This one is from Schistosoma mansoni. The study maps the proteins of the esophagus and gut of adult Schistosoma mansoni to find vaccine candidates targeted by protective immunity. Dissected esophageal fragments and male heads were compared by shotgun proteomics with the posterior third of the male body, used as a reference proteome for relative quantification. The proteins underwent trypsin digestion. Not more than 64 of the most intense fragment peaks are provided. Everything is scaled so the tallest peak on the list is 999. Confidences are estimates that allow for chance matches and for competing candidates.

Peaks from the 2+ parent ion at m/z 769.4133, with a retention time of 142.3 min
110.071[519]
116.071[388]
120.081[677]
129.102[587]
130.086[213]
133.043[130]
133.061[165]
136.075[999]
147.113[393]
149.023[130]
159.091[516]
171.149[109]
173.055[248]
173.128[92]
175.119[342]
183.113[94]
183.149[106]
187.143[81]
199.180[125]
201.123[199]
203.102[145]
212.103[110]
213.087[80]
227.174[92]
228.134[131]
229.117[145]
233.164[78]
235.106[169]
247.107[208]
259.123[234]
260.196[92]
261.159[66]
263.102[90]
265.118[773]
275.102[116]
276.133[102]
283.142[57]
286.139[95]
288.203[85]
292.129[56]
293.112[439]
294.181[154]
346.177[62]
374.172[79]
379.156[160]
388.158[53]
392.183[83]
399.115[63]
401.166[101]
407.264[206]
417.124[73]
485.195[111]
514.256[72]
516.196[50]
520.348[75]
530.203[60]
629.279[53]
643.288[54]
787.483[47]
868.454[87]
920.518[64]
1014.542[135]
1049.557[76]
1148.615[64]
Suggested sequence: KIVVDFLAGYQTSP, probability 60%; something else, probability 40%
Matched peaks: [(116.071, "y1"), (203.102, "y2"), (286.139, "y3-18"), (292.129, "int AGY"), (120.081, "imm(F)"), (136.075, "imm(Y)")]